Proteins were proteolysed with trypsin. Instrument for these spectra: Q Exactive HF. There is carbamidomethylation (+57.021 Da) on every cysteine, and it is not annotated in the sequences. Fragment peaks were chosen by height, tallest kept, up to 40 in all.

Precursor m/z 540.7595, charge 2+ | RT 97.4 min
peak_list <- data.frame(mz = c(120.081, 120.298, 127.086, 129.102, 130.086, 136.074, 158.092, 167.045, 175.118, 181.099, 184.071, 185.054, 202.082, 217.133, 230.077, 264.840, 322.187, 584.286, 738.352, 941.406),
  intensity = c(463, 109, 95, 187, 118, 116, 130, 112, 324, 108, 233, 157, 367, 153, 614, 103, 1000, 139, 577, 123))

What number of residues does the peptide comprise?
9 residues.

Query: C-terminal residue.
R, arginine.

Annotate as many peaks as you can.
322.187 is y2 | 230.077 is b2 | 738.352 is y6 | 120.081 is imm. F | 202.082 is a2 | 175.118 is y1 | 584.286 is y4 | 158.092 is y1-NH3

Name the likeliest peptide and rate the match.
NDIGPFDFR
P(correct): 0.99

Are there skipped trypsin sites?
No, none.